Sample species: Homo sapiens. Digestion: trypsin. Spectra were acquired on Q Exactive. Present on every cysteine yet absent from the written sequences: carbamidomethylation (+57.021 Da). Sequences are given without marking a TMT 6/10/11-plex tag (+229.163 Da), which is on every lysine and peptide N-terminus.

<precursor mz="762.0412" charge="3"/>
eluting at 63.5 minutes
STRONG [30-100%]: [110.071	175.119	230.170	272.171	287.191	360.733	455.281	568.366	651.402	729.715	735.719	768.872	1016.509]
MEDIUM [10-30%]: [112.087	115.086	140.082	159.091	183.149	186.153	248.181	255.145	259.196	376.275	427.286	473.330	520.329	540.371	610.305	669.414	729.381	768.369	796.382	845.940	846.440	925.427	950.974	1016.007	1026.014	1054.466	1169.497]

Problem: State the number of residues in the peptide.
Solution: It contains 18 residues.

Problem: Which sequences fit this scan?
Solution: GPALT[+79.9663]PIRDEEWGGHSPR
Reliability: 0.99

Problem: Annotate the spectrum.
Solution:
* 110.071 = immonium H
* 112.087 = immonium R-NH3
* 159.091 = immonium W
* 175.119 = y1
* 230.170 = intact tag
* 255.145 = y2-NH3
* 259.196 = a1
* 272.171 = y2
* 287.191 = b1
* 427.286 = a3
* 455.281 = b3
* 540.371 = a4
* 568.366 = b4
* 610.305 = y6
* 651.402 = b5-H3PO4
* 729.381 = precursor-H3PO4(3+)
* 768.369 = y13(2+)
* 768.872 = y13(2+) M+1
* 796.382 = y7
* 845.940 = b14-H3PO4(2+)
* 846.440 = b14-H3PO4(2+) M+1
* 925.427 = y8
* 1054.466 = y9
* 1169.497 = y10

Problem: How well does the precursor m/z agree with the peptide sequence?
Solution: Error +0.8 ppm vs. calculated m/z 762.0406.

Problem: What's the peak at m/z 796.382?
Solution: Ion: y7. m/z: 796.382. Corresponds to the last 7 residues (WGGHSPR), charge 1+.

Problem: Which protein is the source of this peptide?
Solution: Lipolysis-stimulated lipoprotein receptor (LSR, Q86X29), residues 449 to 466.

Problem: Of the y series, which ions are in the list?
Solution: y1, y2, y6, y7, y8, y9, y10 and y13.